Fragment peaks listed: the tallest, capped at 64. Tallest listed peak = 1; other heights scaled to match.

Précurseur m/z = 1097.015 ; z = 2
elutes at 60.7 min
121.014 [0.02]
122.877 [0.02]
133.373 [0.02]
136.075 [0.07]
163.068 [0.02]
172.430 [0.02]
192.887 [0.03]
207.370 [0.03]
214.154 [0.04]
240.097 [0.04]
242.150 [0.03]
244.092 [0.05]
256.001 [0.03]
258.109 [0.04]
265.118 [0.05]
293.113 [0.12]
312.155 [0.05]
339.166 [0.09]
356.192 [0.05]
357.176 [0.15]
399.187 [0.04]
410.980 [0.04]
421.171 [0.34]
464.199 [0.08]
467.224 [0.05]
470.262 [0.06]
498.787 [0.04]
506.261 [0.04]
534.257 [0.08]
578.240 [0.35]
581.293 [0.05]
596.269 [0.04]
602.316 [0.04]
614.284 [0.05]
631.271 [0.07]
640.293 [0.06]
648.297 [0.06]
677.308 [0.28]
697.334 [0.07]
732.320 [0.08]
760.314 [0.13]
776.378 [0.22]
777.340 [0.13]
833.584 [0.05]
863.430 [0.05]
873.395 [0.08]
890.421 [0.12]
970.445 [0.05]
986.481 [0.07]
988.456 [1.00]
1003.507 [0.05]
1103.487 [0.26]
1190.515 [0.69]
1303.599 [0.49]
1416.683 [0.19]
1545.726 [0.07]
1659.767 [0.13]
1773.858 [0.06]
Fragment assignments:
y4	464.199
y5	578.240
y6	677.308
y7	776.378
y9	988.456
y10	1103.487
y11	1190.515
y12	1303.599
y13	1416.683
y14	1545.726
y15	1659.767
b2	293.113
b3	421.171
b4	534.257
b5	648.297
b6	777.340
b7	890.421
b8	1003.507
y9-H2O	970.445
b5-NH3	631.271
b6-NH3	760.314
b7-NH3	873.395
b8-NH3	986.481
a2	265.118
a4	506.261
int QL-CO	214.154
int EQ-H2O	240.097
int QL	242.150
int NE	244.092
int EQ	258.109
int PDV	312.155
int LNE-H2O	339.166
int QLN	356.192
int LNE	357.176
int LNEL	470.262
int PDVVND	640.293
Y immonium	136.075
Matches:
1. YEQLNELLSDPDVVNDSDK	very high
Modified residues: none | Chemical formula: C93H145N23O38 | Monoisotopic mass: 2192.0121 Da | Intensity explained: 87% | Cleavages seen: 13 of 18 | Source protein: Peptide chain release factor 1 (prfA, P66018) | Taxon: Staphylococcus aureus | Neutral mass: 2192.015 Da

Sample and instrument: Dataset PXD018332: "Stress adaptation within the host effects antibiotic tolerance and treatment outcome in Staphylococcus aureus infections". The specimen is from Staphylococcus aureus. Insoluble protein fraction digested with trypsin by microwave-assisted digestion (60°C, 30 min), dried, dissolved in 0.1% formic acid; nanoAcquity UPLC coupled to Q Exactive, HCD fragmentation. Experimental condition: extract: insoluble protein fraction, trypsin digest. Enzymatic digestion was performed using trypsin. Instrument: Q Exactive.